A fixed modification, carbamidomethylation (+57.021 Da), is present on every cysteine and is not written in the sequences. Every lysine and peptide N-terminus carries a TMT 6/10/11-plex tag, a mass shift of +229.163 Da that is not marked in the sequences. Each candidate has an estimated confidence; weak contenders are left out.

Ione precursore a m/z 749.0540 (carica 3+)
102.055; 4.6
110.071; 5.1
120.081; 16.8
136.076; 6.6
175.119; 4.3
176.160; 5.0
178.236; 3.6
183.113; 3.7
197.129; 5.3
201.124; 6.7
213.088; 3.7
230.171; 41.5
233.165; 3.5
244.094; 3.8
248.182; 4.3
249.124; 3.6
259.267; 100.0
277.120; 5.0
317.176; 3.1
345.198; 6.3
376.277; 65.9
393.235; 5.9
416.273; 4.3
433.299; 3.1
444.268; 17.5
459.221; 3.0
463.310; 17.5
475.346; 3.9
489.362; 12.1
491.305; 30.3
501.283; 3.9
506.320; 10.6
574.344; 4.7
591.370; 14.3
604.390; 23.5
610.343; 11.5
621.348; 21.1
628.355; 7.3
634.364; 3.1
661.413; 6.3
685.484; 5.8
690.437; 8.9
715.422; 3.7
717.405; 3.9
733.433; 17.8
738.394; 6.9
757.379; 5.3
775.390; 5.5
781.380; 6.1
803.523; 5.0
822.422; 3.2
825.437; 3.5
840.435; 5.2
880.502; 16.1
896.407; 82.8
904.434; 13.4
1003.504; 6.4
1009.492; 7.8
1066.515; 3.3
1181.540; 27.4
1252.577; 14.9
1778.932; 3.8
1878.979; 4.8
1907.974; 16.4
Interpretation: YLDCDIGDALFEIDK
Assignment confidence: firm, 99%
Mods: only the fixed ones
Elemental formula: C95[13C]8H159N19[15N]2O32S
Theoretical neutral mass: 2244.1390 Da
Error: +0.5 ppm
Share of listed intensity explained: 53%
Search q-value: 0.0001
Protein: Uncharacterized HTH-type transcriptional regulator YurK (yurK, O32152)
Organism: Bacillus subtilis
Assigned peaks: 102.055 -> immonium E; 120.081 -> immonium F; 136.076 -> immonium Y; 230.171 -> whole tag; 244.094 -> int(GDA); 249.124 -> int(FE-CO); 277.120 -> int(FE); 376.277 -> y1; 393.235 -> b1; 491.305 -> y2; 506.320 -> b2; 604.390 -> y3; 621.348 -> b3; 715.422 -> y4-H2O; 733.433 -> y4; 781.380 -> b4; 880.502 -> y5; 896.407 -> b5; 1009.492 -> b6; 1066.515 -> b7; 1181.540 -> b8; 1252.577 -> b9

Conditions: The material is from Bacillus subtilis PY79. Conditions of this sample: strain: PY79; material: mature spores; extract: high pH reversed-phase peptide fraction; fraction: 3. The digestion used trypsin. Data acquired on Orbitrap Fusion.